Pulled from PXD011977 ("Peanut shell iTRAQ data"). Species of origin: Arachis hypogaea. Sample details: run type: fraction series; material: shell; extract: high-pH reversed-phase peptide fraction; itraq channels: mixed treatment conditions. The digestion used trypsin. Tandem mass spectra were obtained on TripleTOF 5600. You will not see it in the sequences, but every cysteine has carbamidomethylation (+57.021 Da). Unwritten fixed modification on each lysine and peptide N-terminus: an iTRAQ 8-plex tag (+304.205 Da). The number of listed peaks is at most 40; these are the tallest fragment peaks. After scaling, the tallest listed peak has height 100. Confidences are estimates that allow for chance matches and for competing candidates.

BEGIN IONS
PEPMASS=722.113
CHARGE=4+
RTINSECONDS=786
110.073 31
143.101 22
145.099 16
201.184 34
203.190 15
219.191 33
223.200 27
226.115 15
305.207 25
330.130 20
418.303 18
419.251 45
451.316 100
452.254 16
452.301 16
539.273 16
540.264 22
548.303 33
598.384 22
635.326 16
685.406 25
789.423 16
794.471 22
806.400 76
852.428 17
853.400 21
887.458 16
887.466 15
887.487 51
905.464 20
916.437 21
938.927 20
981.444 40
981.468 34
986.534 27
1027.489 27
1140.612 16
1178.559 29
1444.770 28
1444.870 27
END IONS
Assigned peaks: immonium H = 110.07, int. VDD = 330.13, b1 = 419.25, y1 = 451.32, b2 = 548.30, b3 = 635.33, y4 = 794.47, b5 = 806.40, b6-H2O = 887.46, b6 = 905.46, b16-NH3^2 = 938.93, b9 = 1178.56
Leading candidate: NESGNVSADTTSHSTTVVDDLK, 0.90
Mods: only the fixed ones
Share of listed intensity explained: 39%
Residues the ladder does not order: G4-N5, S7-D9, T10-V18, D19-L21